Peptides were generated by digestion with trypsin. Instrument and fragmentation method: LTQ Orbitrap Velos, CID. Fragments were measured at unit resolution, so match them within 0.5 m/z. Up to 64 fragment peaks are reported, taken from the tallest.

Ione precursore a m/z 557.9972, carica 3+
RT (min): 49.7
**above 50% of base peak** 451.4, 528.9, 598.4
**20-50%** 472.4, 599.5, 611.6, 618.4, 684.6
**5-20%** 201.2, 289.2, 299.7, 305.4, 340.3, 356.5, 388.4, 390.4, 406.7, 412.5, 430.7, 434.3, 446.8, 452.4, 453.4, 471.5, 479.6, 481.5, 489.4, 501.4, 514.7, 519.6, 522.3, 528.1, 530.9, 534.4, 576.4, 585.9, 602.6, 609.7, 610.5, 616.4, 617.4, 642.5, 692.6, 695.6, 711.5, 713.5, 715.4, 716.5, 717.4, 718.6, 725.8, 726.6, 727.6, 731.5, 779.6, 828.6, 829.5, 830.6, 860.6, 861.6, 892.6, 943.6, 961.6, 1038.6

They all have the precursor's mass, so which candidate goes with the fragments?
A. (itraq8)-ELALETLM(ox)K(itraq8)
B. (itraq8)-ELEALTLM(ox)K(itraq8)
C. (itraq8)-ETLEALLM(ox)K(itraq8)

A, that is, (itraq8)-ELALETLM(ox)K(itraq8). b and y ion matches: 13 for A, 9 for B and 8 for C.

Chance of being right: 99%
Marked peaks: 299.7 is y2^2; 356.5 is y3^2; 406.7 is y4^2; 451.4 is y1; 452.4 is y1 isotope; 471.5 is y5^2; 472.4 is b6-H2O^2; 481.5 is b6^2; 528.1 is y6^2; 528.9 is b7-H2O^2; 598.4 is y2; 599.5 is y2 isotope; 602.6 is b8-H2O^2; 611.6 is b8^2; 618.4 is b3; 711.5 is y3; 713.5 is b4-H2O; 731.5 is b4; 860.6 is b5; 861.6 is b5 isotope; 943.6 is b6-H2O; 961.6 is b6